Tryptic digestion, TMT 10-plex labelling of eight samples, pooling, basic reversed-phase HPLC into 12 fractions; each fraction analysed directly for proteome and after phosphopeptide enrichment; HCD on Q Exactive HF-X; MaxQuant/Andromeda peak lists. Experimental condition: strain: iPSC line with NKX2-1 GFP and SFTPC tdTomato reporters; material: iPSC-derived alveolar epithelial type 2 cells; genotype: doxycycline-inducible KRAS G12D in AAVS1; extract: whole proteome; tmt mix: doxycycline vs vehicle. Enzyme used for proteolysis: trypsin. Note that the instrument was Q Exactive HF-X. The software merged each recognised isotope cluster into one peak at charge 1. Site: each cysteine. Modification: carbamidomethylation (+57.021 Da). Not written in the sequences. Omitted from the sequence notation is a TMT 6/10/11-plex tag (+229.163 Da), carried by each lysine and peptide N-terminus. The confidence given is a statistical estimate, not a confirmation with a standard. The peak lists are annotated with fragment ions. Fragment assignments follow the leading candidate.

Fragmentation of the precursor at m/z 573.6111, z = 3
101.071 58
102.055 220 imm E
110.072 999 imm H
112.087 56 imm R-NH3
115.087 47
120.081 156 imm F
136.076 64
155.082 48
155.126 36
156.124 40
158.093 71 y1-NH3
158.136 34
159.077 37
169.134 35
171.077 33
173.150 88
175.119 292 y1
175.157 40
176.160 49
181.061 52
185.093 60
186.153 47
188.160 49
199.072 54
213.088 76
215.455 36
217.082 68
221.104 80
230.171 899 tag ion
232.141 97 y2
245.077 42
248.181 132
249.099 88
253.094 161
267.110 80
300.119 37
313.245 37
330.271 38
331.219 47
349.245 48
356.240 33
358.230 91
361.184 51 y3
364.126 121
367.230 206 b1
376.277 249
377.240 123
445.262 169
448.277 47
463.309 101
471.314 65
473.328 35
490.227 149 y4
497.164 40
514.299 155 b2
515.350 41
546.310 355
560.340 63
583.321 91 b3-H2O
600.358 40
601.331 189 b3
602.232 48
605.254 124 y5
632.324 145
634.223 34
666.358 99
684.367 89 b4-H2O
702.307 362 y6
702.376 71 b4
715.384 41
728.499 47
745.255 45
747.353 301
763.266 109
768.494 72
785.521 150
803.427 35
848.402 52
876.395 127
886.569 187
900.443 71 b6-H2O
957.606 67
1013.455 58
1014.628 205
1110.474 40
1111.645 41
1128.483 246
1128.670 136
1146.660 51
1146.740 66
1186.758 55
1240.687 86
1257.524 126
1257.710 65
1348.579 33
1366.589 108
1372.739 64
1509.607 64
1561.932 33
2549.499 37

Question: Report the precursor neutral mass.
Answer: 1717.811 Da, i.e. (m/z − 1.00728) × 3.

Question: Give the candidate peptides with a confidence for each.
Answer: HFSTESVPDEEGR
Probability: 99%
Other candidates: none close

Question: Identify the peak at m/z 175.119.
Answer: m/z 175.119 is assigned as y1, that is, the last residue (R), charge 1+.

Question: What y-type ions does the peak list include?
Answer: y1, y2, y3, y4, y5 and y6.

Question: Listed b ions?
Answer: b1, b2, b3 and b4.

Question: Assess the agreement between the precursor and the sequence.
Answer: The error is +0.3 ppm, given a calculated m/z of 573.6110.